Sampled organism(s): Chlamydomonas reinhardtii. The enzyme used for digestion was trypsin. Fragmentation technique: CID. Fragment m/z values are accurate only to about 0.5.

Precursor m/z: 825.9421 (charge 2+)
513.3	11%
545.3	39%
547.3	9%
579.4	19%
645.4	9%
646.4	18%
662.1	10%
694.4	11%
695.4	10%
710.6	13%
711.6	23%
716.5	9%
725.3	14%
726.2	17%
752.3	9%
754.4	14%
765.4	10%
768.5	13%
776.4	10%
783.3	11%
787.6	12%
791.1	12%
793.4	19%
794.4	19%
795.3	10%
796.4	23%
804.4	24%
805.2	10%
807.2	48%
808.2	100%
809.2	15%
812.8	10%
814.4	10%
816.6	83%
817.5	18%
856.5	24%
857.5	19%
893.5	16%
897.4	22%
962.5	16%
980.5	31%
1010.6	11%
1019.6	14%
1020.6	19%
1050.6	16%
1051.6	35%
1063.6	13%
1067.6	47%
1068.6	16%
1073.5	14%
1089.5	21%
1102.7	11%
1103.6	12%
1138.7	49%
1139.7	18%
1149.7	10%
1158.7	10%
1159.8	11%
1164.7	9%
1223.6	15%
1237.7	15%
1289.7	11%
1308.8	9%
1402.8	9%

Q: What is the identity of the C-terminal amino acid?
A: The residue is lysine (K).

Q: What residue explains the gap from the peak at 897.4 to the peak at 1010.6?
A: The interval measures 113.2 and matches leucine or isoleucine (L/I), residue mass 113.1.

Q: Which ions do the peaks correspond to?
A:
mz,ion
725.3,y6
796.4,y7 +A
897.4,y8 +T
1010.6,y9 +L
1067.6,y10 +G
1138.7,y11 +A
1237.7,y12 +V
1308.8,y13 +A
513.3,b6
754.4,b9 +AGL
579.4,y5-H2O
1050.6,y10-NH3
1149.7,b13-H2O
816.6,precursor-H2O++
1068.6,y10 M+1
1139.7,y11 M+1

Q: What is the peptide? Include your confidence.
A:
* EAAAAVAGLTAQLEAHK (very high, 99%)

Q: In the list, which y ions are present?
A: y6, y7, y8, y9, y10, y11, y12 and y13.

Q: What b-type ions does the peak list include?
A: b6 and b9.

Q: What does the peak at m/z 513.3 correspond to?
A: The ion observed at m/z 513.3 is b6. It represents the first 6 residues (EAAAAV), charge 1+.

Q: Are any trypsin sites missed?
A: The peptide contains none.